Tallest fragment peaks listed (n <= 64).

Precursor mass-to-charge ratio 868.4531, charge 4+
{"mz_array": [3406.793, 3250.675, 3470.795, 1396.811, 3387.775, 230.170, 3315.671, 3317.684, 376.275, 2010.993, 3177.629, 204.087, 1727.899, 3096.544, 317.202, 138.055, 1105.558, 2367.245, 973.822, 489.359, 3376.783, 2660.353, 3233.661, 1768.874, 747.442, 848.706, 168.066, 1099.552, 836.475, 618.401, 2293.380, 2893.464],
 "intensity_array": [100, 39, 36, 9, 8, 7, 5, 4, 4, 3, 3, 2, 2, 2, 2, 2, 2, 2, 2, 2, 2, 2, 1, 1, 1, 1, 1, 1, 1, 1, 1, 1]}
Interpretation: [TMT6plex]-SLM[Oxidation]ASEEEYSTK[TMT6plex]EDK[TMT6plex]YEEEIK[TMT6plex] (confidence 90%)
Modifications: a TMT 6/10/11-plex tag on the N-terminus, oxidation on M3, a TMT 6/10/11-plex tag on K12, a TMT 6/10/11-plex tag on K15 and a TMT 6/10/11-plex tag on K21
Molecular formula: C140[13C]16H248N28[15N]4O53S
Calculated monoisotopic mass: 3469.7833 Da
Precursor mass error: -0.0 ppm
Intensity explained: 26%
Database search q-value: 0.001
Residues whose order the peaks leave open: L2-D14, K15-E17
Identified fragments:
230.170 tag ion
317.202 b1
376.275 y1
489.359 y2
618.401 y3
747.442 y4
1396.811 y7
2010.993 b14-CH4SO
2660.353 b17-CH4SO
3470.795 parent

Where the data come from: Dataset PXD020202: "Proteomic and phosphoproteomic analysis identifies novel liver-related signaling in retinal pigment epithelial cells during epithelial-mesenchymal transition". The biological source of the sample is Homo sapiens. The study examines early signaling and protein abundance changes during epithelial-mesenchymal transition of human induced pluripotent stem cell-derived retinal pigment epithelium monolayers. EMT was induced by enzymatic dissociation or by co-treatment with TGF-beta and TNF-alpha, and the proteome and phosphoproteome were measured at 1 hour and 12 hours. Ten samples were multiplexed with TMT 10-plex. Conditions of this sample: strain: hiPSC-derived retinal pigment epithelium (from IMR-90 fibroblast iPSCs); material: cells. Digestion protease: trypsin. Instrument for these spectra: Q Exactive. Fragment peaks have been charge-reduced to 1+ wherever their charge could be determined.